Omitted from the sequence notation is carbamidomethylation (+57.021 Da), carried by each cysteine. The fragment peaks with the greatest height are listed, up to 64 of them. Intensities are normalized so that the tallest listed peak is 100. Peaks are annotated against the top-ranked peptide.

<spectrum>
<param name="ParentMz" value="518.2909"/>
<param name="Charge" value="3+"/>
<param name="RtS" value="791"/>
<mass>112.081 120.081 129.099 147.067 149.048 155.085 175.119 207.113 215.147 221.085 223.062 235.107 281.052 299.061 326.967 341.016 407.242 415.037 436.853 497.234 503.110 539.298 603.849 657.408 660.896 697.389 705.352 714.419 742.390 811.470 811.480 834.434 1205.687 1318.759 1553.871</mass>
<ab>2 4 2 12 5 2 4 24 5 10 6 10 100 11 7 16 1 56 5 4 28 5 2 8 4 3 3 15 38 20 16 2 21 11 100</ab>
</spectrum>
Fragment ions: b(6) (742.390); a(2) (207.113); y(11) (1205.687); y(8) (811.480); y(7) (714.419); y(12) (1318.759); b(2) (235.107); y(6) (657.408); y(10) 2+ (539.298); immonium F (120.081); y(1) (175.119); y(7)-NH3 (697.389)
Best hit: SFIKEHPGGQALIR
Estimated confidence: 99%
Formula: C70H113N21O19; Calculated mass: 1551.8522 Da; Precursor error: -0.8 ppm; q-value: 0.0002; Residues whose order the peaks leave open: S1-F2, E5-H6, G9-I13

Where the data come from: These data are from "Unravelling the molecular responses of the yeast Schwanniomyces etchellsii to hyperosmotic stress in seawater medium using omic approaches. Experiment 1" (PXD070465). Cells lysed, protein cleaned on 1D SDS-PAGE gel, trypsin digestion; nanoLC C18, 45 min gradient, TripleTOF 6600plus in SWATH mode, spectral library from gel slices. Sample conditions: organism: Schwanniomyces etchellsii; strain: CECT 11406; material: yeast cells. The sample was digested using trypsin. Acquisition was done on TripleTOF 6600+.